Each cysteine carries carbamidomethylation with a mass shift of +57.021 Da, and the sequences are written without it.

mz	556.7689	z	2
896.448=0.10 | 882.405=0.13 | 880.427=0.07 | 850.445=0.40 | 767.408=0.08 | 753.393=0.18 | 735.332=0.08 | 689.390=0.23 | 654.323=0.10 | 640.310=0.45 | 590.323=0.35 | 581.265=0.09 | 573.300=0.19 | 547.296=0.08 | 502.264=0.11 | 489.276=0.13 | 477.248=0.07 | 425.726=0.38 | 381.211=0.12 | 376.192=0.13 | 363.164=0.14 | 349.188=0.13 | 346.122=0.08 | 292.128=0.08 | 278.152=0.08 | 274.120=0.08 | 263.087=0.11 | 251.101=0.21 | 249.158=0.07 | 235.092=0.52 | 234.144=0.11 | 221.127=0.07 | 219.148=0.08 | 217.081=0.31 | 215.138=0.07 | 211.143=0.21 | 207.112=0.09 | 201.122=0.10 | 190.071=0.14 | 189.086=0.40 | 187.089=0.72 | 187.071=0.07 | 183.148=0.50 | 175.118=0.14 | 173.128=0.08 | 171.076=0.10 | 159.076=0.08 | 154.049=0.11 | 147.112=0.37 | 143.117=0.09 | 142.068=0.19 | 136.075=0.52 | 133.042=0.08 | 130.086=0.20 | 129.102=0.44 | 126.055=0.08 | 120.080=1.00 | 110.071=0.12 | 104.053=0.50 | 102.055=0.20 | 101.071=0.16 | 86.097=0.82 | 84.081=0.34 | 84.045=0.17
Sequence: MMPIYQAMK (confidence 99%)
Molecular formula: C49H81N11O12S3
Calculated mass: 1111.5228 Da
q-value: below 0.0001
Protein: Desmoplakin b (LOC115591463, A0A671W225)
Position in protein: 3945-3953
Taxon: Sparus aurata
Peak identities:
mz,ion
84.045,imm(Q-17)
84.081,imm(K-17)
86.097,imm(L/I)
101.071,imm(Q)
104.053,imm(M)
129.102,y1-18
130.086,y1-17
136.075,imm(Y)
147.112,y1
235.092,a2
263.087,b2
278.152,y2
349.188,y3
363.164,internal-YQA
425.726,y7^2
477.248,y4
502.264,internal-PIYQ
573.300,internal-PIYQA
640.310,y5
753.393,y6
850.445,y7
Looks chimeric with: TIHNDPGFVVTLSNR, charge 3, m/z 557.29; its peaks: y1 175.118, b2 215.138, y3 376.192, y4 489.276, b5 581.265, y5 590.323, y6 689.390, b8 882.405

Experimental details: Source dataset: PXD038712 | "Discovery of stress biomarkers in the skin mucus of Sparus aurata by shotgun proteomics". Sample origin: Sparus aurata. The sample: material: skin mucus; treatment: hypoxia. Cleavage enzyme: trypsin. The instrument in this experiment was Q Exactive.